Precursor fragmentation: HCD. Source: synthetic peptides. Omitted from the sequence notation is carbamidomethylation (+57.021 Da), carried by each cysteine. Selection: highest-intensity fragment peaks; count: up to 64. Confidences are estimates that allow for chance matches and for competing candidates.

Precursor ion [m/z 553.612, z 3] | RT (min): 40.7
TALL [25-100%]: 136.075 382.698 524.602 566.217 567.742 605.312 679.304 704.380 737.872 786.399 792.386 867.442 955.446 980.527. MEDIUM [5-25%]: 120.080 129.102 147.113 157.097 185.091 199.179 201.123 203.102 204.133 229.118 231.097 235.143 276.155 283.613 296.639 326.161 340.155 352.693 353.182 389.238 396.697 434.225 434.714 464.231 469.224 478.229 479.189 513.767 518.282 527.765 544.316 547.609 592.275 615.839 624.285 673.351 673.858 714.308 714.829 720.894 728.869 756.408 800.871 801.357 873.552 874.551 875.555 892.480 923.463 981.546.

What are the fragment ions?
147.113 y1; 276.155 y2; 389.238 y3; 518.282 y4; 605.312 y5; 704.380 y6; 352.693 y6^2; 867.442 y7; 434.225 y7^2; 980.527 y8; 615.839 y10^2; 673.351 y11^2; 737.872 y12^2; 786.399 y13^2; 524.602 y13^3; 185.091 b2; 566.217 b5; 283.613 b5^2; 679.304 b6; 340.155 b6^2; 792.386 b7; 396.697 b7^2; 955.446 b8; 478.229 b8^2; 527.765 b9^2; 129.102 y1-18; 728.869 y12-18^2; 469.224 b8-18^2; 157.097 a2; 547.609 p-18^3; 479.189 internal-PEDH; 592.275 internal-PEDHL; 136.075 immonium Y; 673.858 y11^2 13C

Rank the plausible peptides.
SPEDHLLYVSELEK [0.99]